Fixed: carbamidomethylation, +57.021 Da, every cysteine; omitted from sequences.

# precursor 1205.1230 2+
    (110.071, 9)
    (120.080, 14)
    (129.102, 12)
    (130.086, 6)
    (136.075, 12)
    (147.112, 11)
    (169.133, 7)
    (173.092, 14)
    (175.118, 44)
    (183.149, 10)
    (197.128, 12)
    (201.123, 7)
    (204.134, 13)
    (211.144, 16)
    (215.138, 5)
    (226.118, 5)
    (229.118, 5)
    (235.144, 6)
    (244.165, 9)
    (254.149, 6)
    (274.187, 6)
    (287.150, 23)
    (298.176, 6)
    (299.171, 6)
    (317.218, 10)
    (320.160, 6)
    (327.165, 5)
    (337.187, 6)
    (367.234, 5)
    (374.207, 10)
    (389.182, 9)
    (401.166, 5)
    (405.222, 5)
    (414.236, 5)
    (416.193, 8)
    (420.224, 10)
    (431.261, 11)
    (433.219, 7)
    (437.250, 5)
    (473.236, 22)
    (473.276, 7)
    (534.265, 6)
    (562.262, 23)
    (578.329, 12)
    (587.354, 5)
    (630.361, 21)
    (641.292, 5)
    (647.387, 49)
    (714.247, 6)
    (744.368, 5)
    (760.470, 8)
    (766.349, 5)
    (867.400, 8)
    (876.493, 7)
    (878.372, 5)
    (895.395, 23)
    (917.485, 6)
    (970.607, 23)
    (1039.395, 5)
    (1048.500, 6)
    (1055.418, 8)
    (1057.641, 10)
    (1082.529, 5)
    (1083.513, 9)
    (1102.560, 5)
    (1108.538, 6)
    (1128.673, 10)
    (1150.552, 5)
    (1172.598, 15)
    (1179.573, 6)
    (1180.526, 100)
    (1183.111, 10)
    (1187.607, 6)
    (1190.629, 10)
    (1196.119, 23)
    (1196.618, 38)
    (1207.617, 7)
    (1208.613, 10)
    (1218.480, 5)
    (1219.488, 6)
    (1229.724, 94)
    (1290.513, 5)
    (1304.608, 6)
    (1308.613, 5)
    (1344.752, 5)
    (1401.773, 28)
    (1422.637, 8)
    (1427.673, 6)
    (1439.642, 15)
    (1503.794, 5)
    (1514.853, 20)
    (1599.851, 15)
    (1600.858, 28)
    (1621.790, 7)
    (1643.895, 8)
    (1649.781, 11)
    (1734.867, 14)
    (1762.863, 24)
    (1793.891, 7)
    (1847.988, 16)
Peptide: FREEGFEIGDTASPIIPLYVR, very strong, 99%
Modifications: none
Formula: C111H169N27O33
Monoisotopic mass: 2408.2376 Da
Mass error: -2.6 ppm
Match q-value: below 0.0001
Order not shown by the fragments: F1-E3, G5-F6, P14-I15, P17-L18
Peaks accounted for: 120.080 (imm. F); 136.075 (imm. Y); 173.092 (int. TA); 175.118 (y1); 183.149 (int. PI-CO); 211.144 (int. PI); 274.187 (y2); 287.150 (b2-NH3); 298.176 (int. SPI); 374.207 (int. PLY); 405.222 (a3); 416.193 (b3-NH3); 420.224 (y3-NH3); 433.219 (b3); 437.250 (y3); 473.276 (int. PLYV); 534.265 (a4); 562.262 (b4); 630.361 (y5-NH3); 641.292 (b11++); 647.387 (y5); 760.470 (y6); 766.349 (b6); 867.400 (a7); 878.372 (b7-NH3); 895.395 (b7); 970.607 (y8); 1057.641 (y9); 1128.673 (y10); 1180.526 (b10); 1196.119 (p-H2O++); 1196.618 (p-NH3++); 1229.724 (y11); 1344.752 (y12); 1401.773 (y13); 1439.642 (b13); 1514.853 (y14); 1621.790 (a15); 1643.895 (y15); 1649.781 (b15); 1734.867 (a16); 1762.863 (b16); 1847.988 (y17)

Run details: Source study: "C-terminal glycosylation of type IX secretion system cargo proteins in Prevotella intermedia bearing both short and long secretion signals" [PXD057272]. In terms of species, the sample is from Prevotella intermedia ATCC 25611 = DSM 20706. Experimental condition: strain: ATCC 25611; medium: brain-heart infusion and tryptic soy broth with hemin, vitamin K and cysteine; time: 24 h growth. Enzyme used for proteolysis: trypsin. Mass spectrometer: Orbitrap Fusion Lumos.